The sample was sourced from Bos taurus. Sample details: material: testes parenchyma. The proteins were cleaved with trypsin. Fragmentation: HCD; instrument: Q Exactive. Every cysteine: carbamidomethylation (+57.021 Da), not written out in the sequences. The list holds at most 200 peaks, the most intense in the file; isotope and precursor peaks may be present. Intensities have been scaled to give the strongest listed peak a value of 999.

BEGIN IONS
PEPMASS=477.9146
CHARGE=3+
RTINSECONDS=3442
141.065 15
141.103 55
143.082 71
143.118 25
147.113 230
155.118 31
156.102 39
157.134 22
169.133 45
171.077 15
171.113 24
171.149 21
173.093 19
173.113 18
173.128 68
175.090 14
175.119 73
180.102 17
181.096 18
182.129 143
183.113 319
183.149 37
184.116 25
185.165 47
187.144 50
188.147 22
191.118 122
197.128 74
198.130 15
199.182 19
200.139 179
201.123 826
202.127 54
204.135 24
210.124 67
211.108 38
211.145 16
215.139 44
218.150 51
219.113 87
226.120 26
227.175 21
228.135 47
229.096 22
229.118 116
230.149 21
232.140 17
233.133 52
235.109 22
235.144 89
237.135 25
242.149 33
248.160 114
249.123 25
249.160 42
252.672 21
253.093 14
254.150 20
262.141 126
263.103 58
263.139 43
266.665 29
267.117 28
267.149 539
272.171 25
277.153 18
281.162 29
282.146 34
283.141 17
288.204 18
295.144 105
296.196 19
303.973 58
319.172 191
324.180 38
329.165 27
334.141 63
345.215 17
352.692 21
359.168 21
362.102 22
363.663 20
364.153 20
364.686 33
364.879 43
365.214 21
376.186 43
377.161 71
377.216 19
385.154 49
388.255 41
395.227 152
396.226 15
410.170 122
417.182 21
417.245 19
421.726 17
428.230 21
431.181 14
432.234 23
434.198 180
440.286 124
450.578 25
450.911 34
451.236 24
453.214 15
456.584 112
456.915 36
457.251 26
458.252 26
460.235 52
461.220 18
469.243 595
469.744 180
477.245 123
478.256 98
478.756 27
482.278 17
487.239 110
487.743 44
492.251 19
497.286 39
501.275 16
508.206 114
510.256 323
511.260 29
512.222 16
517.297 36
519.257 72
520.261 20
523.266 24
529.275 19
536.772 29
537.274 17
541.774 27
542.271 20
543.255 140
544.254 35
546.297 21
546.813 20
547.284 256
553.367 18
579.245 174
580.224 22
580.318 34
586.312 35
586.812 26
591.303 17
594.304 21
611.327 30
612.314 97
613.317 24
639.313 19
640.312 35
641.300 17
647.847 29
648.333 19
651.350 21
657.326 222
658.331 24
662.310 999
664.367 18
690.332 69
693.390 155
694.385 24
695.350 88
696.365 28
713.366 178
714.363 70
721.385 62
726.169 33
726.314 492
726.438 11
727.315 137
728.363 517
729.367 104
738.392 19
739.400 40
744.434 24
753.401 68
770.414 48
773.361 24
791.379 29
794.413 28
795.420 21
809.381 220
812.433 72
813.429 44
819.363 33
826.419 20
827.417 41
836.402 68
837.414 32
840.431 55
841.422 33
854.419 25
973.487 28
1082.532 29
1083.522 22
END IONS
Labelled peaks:
ion	m/z
y1	147.11
y2	218.15
y4	388.26
y5	517.30
y6	664.37
y7	721.39
y8	836.40
y9	973.49
y9^2	487.24
y10^2	536.77
y11^2	586.31
y2-H2O	200.14
y2-NH3	201.12
b2-CH4SO	197.13
b3-CH4SO	296.20
a2	233.13
p-CH4SO^3	456.58
b2-CH4SO M+1	198.13
y2-NH3 M+1	202.13
p-CH4SO^3 M+1	456.92
p-CH4SO^3 M+2	457.25
y9^2 M+1	487.74
y10^2 M+1	537.27
y11^2 M+1	586.81
Leading candidate: M[+15.9949]LVVHDGFEGLAK (90%)
PTMs: oxidation on M1
Molecular formula: C64H102N16O19S
Calculated monoisotopic mass: 1430.7228 Da
Precursor error: -0.6 ppm
Matched intensity: 15%
Protein's organism: Bos taurus
Measured neutral mass: 1430.722 Da
Probably mixed in: FFDIDSGR, charge 2, m/z 478.73; its peaks: y1 175.12, y2 232.14, b2 295.14, y3 319.17, b3 410.17, y4 434.20, y5 547.28, y6 662.31, y7 809.38